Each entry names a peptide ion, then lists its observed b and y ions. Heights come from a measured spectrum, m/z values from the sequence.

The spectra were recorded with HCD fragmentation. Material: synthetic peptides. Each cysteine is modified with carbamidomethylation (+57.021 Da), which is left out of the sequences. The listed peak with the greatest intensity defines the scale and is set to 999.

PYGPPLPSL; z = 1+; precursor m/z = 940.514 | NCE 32
219.134 18 y2+
261.123 28 b2+
316.187 499 y3+
318.145 118 b3+
415.198 159 b4+
429.271 29 y4+
512.250 136 b5+
526.324 69 y5+
623.376 999 y6+
625.334 836 b6+
680.398 146 y7+
722.387 53 b7+
809.419 38 b8+
843.461 35 y8+

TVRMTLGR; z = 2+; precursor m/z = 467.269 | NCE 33
175.119 999 y1+
201.123 291 b2+
232.140 88 y2+
345.224 114 y3+
357.224 153 b3+
367.211 198 y6++
416.745 45 y7++
446.272 287 y4+
577.313 506 y5+
589.313 168 b5+
702.397 190 b6+
733.414 48 y6+
759.418 269 b7+

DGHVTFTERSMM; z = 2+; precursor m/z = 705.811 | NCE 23
150.058 71 y1+
281.099 21 y2+
310.115 861 b3+
409.183 815 b4+
510.231 278 b5+
522.249 101 b9++
524.232 52 y4+
565.765 218 b10++
619.786 729 y10++
631.285 685 b11++
648.297 242 y11++
653.275 95 y5+
657.299 93 b6+
754.322 250 y6+
758.347 33 b7+
887.389 35 b8+
901.391 307 y7+
1002.438 999 y8+
1101.507 398 y9+
1130.522 33 b10+
1261.563 26 b11+

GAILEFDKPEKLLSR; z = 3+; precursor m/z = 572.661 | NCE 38
129.066 63 b2+
175.119 109 y1+
242.150 321 b3+
244.663 2 y4++
262.151 59 y2+
308.711 7 y5++
355.234 10 b4+
375.235 91 y3+
421.758 122 y7++
485.806 273 y8++
488.319 123 y4+
543.319 69 y9++
616.414 145 y5+
616.854 235 y10++
681.375 215 y11++
737.917 213 y12++
745.457 73 y6+
771.432 2 b14++
794.459 17 y13++
842.509 999 y7+
970.604 87 y8+
1085.631 69 y9+
1100.562 8 b10+
1232.700 38 y10+
1361.742 11 y11+

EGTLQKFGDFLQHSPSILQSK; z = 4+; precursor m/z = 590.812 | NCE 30
147.113 148 y1+
187.071 55 b2+
234.145 309 y2+
288.119 41 b3+
362.203 266 y3+
386.732 268 y7++
430.248 49 y8++
475.287 433 y4+
498.777 394 y9++
562.807 45 y10++
588.372 182 y5+
611.328 310 y16+++
619.349 466 y11++
654.014 64 y17+++
675.404 178 y6+
691.709 211 y18+++
692.883 499 y12++
725.392 46 y19+++
750.396 196 y13++
772.456 999 y7+
778.907 578 y14++
852.441 466 y15++
859.488 528 y8+
916.489 220 y16++
996.547 239 y9+

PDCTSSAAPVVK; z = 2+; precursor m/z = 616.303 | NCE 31
147.113 806 y1+
213.087 999 b2+
373.118 611 b3+
442.302 622 y4+
758.441 785 y8+
790.304 346 b8+
859.488 661 y9+
1019.519 552 y10+
1134.546 461 y11+

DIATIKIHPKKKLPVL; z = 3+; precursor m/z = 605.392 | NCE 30
132.102 441 y1+
229.118 512 b2+
300.155 137 b3+
328.223 250 y3+
401.203 50 b4+
441.307 33 y4+
461.826 350 y8++
559.340 72 b10++
650.945 242 y11++
697.497 55 y6+
707.487 211 y12++
758.011 523 y13++
793.529 999 y14++
825.592 47 y7+
892.525 90 b8+
922.645 116 y8+
1172.788 42 y10+